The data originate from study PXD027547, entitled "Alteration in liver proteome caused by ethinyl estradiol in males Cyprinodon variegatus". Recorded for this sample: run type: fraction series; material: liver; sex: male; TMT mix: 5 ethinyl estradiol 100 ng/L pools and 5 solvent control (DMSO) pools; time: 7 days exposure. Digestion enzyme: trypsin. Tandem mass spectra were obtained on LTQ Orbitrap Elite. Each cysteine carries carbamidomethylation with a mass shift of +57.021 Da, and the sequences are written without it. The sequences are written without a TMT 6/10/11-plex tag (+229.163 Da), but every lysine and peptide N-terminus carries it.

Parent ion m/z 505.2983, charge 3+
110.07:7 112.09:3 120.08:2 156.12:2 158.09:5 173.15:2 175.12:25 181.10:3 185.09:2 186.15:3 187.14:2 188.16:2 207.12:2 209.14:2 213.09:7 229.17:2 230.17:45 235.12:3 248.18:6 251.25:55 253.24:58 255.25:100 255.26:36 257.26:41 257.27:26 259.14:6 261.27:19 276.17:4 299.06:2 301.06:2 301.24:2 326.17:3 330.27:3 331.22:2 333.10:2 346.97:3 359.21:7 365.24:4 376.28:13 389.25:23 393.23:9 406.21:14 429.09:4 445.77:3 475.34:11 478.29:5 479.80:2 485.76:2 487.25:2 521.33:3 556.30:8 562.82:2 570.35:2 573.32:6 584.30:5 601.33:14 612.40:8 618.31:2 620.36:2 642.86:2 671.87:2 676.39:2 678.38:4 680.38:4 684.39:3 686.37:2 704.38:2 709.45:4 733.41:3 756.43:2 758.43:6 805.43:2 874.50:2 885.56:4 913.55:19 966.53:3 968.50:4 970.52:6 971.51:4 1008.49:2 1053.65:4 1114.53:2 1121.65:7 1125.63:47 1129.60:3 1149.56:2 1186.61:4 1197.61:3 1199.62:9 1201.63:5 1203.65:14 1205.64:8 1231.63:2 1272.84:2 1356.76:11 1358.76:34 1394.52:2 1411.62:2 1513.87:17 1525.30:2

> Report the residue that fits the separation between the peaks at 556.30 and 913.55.
Difference 357.25, in line with lysine (K) with a TMT 6/10/11-plex tag (residue mass 357.26).

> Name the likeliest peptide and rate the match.
* YYKPDLTR, 0.99

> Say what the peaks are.
1125.63 = b5, 230.17 = whole tag, 175.12 = y1, 389.25 = y3, 913.55 = b3, 1513.87 = p, 601.33 = y5, 393.23 = b1, 556.30 = b2, 1121.65 = y7, 259.14 = y2-17, 158.09 = y1-17, 584.30 = y5-17, 885.56 = a3, 365.24 = a1, 276.17 = y2, 326.17 = internal PDL, 733.41 = internal YKPD, 112.09 = imm R-17, 487.25 = y4-17, 479.80 = y6^2

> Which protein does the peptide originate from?
Proteasome subunit beta (A0A3Q2D826), residues 146 to 153.

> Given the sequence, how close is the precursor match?
Theoretical m/z = 505.2975, thus error = +1.6 ppm.